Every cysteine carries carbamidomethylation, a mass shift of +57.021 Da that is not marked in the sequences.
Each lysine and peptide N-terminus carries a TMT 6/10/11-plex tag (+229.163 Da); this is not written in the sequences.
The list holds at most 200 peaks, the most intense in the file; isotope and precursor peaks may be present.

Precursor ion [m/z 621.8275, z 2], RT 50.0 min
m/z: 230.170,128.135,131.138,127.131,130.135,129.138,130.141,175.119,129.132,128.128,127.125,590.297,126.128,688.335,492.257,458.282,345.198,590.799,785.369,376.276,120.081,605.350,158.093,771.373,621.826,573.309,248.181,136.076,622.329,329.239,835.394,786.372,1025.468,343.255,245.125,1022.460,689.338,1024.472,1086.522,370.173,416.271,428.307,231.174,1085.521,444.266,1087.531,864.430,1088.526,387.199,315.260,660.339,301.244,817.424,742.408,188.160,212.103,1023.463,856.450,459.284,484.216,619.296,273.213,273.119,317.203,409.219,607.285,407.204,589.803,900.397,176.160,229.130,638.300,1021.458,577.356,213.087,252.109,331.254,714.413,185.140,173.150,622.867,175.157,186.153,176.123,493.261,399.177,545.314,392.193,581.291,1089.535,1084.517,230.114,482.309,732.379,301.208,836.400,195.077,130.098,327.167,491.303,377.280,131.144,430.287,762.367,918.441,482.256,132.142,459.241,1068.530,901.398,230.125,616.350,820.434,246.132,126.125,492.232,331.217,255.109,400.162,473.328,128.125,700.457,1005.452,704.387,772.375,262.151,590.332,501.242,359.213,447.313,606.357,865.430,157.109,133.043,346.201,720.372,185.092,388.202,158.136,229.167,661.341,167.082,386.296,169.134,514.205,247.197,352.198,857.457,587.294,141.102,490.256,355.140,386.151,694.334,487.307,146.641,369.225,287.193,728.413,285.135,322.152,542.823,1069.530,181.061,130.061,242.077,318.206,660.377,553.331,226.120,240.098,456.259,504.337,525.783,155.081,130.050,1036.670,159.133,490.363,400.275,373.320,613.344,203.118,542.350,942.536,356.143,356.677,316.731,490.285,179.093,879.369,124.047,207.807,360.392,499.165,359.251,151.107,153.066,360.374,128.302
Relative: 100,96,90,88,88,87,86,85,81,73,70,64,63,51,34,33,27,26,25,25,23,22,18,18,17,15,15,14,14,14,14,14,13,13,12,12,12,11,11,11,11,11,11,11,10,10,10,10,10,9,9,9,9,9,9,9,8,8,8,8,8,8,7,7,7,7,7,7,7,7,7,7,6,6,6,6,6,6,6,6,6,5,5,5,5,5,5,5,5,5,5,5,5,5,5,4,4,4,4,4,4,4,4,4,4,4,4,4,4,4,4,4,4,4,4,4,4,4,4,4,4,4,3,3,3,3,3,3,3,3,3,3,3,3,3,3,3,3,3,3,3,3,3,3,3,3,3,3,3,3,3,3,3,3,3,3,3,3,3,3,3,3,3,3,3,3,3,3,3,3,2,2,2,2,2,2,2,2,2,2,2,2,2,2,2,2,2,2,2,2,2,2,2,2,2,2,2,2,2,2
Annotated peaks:
120.081,imm. F
126.125,tag reporter
126.128,tag reporter
127.125,tag reporter
127.131,tag reporter
128.125,tag reporter
128.128,tag reporter
128.135,tag reporter
129.132,tag reporter
129.138,tag reporter
130.135,tag reporter
130.141,tag reporter
131.138,tag reporter
131.144,tag reporter
132.142,tag reporter isotope
157.109,y1-H2O
158.093,y1-NH3
175.119,y1
176.123,y1 isotope
230.170,cleaved tag
231.174,cleaved tag isotope
273.119,y2-NH3
315.260,a1
343.255,b1
370.173,y3-NH3
387.199,y3
388.202,y3 isotope
399.177,int. FHN
400.162,int. DFH
430.287,a2
458.282,b2
459.284,b2 isotope
484.216,y4-NH3
501.242,y4
514.205,int. DFHN
577.356,a3
605.350,b3
606.357,b3 isotope
621.826,p++
622.329,p++ isotope
638.300,y5
714.413,a4
742.408,b4
785.369,y6
786.372,y6 isotope
856.450,b5
857.457,b5 isotope
900.397,y7
901.398,y7 isotope
1068.530,b7
1069.530,b7 isotope
Proposed peptide: IDFHNPDR [near certain]
Chemical formula: C52[13C]4H84N15[15N]O16
Error: +3.9 ppm
Share of listed intensity explained: 59%
Cleavages seen: 6 of 7
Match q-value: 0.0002
Species: Mus musculus
Stretches of unproven order: P6-D7

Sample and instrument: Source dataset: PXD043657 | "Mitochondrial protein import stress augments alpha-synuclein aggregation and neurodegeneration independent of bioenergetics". The sample was prepared from Mus musculus. Digestion: trypsin. Tandem mass spectra were obtained on Orbitrap Fusion Lumos.